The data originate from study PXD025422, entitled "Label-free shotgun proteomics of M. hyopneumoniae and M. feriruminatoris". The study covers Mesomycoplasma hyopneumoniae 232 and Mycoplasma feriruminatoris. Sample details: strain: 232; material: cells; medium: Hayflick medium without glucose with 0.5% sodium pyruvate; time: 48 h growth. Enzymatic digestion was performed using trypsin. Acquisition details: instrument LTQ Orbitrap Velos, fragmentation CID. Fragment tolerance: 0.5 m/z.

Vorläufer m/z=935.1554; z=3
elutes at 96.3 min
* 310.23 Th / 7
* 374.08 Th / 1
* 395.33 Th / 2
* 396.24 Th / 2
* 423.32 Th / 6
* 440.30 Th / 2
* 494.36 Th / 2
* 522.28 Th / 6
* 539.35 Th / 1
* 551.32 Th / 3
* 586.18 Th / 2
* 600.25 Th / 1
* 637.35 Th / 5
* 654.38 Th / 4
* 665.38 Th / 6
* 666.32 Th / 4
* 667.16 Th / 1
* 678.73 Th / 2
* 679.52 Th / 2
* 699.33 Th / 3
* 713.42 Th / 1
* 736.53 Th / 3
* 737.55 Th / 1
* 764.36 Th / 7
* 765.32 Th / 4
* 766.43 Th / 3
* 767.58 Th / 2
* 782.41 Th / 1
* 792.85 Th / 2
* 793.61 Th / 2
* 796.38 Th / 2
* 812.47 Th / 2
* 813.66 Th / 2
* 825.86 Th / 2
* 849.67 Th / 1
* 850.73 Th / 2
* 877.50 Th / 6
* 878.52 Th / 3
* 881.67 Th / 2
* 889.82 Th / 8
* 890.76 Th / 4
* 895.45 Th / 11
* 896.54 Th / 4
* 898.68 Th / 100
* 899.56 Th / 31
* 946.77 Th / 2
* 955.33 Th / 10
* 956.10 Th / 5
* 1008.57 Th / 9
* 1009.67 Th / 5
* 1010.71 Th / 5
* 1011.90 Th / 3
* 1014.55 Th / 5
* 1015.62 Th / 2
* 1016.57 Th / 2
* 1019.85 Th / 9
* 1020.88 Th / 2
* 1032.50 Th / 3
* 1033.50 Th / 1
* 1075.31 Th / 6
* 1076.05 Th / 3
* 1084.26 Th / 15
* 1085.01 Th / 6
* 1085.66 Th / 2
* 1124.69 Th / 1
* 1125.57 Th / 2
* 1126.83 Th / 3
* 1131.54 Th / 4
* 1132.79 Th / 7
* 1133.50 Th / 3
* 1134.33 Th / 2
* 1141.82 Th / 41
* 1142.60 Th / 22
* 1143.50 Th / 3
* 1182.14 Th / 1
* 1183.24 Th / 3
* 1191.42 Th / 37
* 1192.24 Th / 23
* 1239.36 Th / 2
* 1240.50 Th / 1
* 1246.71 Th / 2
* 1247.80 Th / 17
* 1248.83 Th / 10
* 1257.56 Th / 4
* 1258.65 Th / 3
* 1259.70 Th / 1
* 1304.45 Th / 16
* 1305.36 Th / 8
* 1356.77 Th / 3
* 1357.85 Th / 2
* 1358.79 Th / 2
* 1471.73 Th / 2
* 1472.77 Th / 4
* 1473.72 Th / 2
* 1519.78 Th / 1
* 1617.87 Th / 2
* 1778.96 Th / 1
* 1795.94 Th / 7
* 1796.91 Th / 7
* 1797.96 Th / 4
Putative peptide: PVLLVDEEIPNLDVDQHIVNFQEK (0.99)
PTMs: none
Chemical formula: C126H199N31O41
Bond coverage: 16 of 23
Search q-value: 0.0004
Protein: Phosphate acetyltransferase (pta, Q600E9)
Location: 48-71
Species: Mesomycoplasma hyopneumoniae
Order not fixed by the main ion series: P1-V2, P10-L12, H17-I18, F21-K24
Ions assigned:
551.32,y4
665.38,y5
764.36,y6
1014.55,y8
1142.60,y9
1257.56,y10
1356.77,y11
1471.73,y12
736.53,y12^2+
1795.94,y15
898.68,y15^2+
1019.85,y17^2+
1084.26,y18^2+
1141.82,y19^2+
1191.42,y20^2+
1247.80,y21^2+
1304.45,y22^2+
310.23,b3
423.32,b4
522.28,b5
637.35,b6
895.45,b8
1008.57,b9
395.33,a4
889.82,y15-H2O^2+ or y15-NH3^2+
955.33,y16^2+ or b17-H2O^2+
765.32,y6 isotope
896.54,b8 isotope
1009.67,b9 isotope
1015.62,y8 isotope
1143.50,y9 isotope
1258.65,y10 isotope
1357.85,y11 isotope
1796.91,y15 isotope